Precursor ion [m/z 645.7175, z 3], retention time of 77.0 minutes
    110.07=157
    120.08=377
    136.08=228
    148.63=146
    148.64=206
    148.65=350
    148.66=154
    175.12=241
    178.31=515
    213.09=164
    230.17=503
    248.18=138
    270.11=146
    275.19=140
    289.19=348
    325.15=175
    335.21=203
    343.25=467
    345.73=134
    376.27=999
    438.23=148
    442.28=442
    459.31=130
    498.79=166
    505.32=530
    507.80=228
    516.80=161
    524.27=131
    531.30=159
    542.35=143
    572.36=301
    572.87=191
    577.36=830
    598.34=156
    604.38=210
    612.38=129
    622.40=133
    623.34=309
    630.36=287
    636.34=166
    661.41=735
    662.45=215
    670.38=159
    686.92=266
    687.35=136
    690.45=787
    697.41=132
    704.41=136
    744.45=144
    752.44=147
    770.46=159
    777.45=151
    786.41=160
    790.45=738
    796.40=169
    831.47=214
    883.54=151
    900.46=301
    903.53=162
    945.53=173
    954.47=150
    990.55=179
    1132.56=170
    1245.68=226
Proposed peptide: (+229.16)-LPHLPGTSIEGVEK(+229.16)
P(correct): 99%
Modifications: a TMT 6/10/11-plex tag on the N-terminus and a TMT 6/10/11-plex tag on K14 | Formula: C82[13C]8H149N19[15N]2O25 | Error: +3.3 ppm | Explained intensity: 46% | Backbone bonds with an ion: 9 of 13 | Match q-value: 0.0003 | Observed mass: 1934.131 Da
Peak labels: 110.07 is Imm-H; 230.17 is tag ion; 289.19 is b3++; 343.25 is b1+; 345.73 is b4++; 376.27 is y1+; 505.32 is y2+; 507.80 is b8-H2O++; 516.80 is b8++; 577.36 is b3+; 604.38 is y3+; 623.34 is y10++; 661.41 is y4+; 662.45 is a4+; 690.45 is b4+; 790.45 is y5+; 903.53 is y6+; 1245.68 is y10+
Probable co-eluting peptide: (+229.16)-DSVVLSGGPDYAVPLGR (3+, m/z 644.35): 175.12 is y1+; 442.28 is y4+; 531.30 is b3+; 612.38 is y6+; 630.36 is b4+

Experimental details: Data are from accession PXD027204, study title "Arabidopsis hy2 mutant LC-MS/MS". Species: Arabidopsis thaliana. Sample details: strain: Col-4; material: seedlings; genotype: wild type; medium: half-strength Murashige and Skoog, 1% sucrose, agar; fraction: 5. Proteolytic enzyme: trypsin. How were the spectra acquired? On Orbitrap Fusion Lumos, using HCD.